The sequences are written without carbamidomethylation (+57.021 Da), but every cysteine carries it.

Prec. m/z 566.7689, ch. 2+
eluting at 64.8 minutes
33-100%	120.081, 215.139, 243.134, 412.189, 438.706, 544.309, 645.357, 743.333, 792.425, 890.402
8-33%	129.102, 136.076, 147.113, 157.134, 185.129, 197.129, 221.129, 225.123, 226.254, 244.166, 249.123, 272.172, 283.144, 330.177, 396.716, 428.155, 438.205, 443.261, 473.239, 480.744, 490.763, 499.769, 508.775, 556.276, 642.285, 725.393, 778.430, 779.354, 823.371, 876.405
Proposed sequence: ELFTTLS[Phospho]NK (high, 99%)
Modified residues: phosphorylation on S7; Formula: C47H78N11O19P; Theoretical neutral mass: 1131.5213 Da; Mass error: +1.7 ppm; Share of listed intensity explained: 59%; Backbone bonds with an ion: 5 of 8; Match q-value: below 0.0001; Protein: At1g49000 (At1g49000, Q9M9A2); Protein positions: 75-83; Measured neutral mass: 1131.523 Da
What each peak is: 120.081 Imm-F, 129.102 y1-H2O, 147.113 y1, 215.139 a2, 221.129 FT-CO internal, 225.123 b2-H2O, 243.134 b2, 249.123 FT internal, 330.177 y3-H3PO4, 396.716 y7-H3PO4++, 428.155 y3, 443.261 y4-H3PO4, 473.239 b4-H2O, 544.309 y5-H3PO4, 642.285 y5, 645.357 y6-H3PO4, 743.333 y6, 792.425 y7-H3PO4, 890.402 y7

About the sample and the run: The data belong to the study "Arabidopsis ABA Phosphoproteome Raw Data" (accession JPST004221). Sample: Arabidopsis thaliana. The study tracks how the Arabidopsis phosphoproteome responds to abscisic acid over time in shoots and roots. Two-week-old wild-type Col-0 seedlings were treated with 50 µM ABA for 0, 15, 30 and 90 min, with three independent biological replicates per condition. Phosphopeptides enriched by HAMMOC (hydroxy acid-modified metal oxide chromatography); label-free quantification by data-dependent acquisition on a Q Exactive. Conditions of this sample: strain: Col-0; genotype: wild type; material: shoot; treatment: abscisic acid (ABA); dose: 50 µM; time: 90 min; extract: phosphopeptide enrichment (HAMMOC). The peptides come from proteins digested with trypsin. Instrument: Q Exactive (fragmentation by HCD).